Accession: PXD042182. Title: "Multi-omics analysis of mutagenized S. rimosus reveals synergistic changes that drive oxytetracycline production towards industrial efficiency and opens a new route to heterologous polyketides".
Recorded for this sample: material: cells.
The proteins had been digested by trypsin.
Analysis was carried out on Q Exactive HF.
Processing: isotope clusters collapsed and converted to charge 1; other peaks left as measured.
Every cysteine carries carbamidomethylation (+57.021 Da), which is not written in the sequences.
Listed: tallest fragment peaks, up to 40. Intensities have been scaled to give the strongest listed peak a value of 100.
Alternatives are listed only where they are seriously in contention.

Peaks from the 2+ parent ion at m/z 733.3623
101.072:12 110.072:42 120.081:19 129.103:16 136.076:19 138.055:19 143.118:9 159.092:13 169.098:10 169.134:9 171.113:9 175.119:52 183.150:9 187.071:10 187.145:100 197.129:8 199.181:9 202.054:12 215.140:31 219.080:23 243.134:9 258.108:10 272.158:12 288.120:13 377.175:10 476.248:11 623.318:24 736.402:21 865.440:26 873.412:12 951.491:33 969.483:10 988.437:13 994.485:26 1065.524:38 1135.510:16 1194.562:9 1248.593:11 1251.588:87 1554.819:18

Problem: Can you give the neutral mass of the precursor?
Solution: By the relation M = (m/z − 1.00728) × 2, M is 1464.710 Da.

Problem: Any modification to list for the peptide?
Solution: No, there is none to report.

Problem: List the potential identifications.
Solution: {"TLGEAEELFVSDR": "99%"}

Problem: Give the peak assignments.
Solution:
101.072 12 unassigned
110.072 42 unassigned
120.081 19 immonium F
129.103 16 unassigned
136.076 19 unassigned
138.055 19 unassigned
143.118 9 internal LG-CO
159.092 13 unassigned
169.098 10 unassigned
169.134 9 unassigned
171.113 9 internal LG
175.119 52 y1+
183.150 9 unassigned
187.071 10 internal GE
187.145 100 a2+
197.129 8 b2-H2O+
199.181 9 unassigned
202.054 12 unassigned
215.140 31 b2+
219.080 23 unassigned
243.134 9 internal EL
258.108 10 internal GEA
272.158 12 b3+
288.120 13 unassigned
377.175 10 y3+
476.248 11 y4+
623.318 24 y5+
736.402 21 y6+
865.440 26 y7+
873.412 12 unassigned
951.491 33 unassigned
969.483 10 unassigned
988.437 13 unassigned
994.485 26 y8+
1065.524 38 y9+
1135.510 16 unassigned
1194.562 9 y10+
1248.593 11 unassigned
1251.588 87 y11+
1554.819 18 unassigned

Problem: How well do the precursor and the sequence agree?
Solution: We calculate m/z 733.3621, so the error is +0.3 ppm.

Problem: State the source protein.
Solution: Protein involved in sporulation (SRIMR7_35575, A0ABY3ZBM8), residues 341 to 353.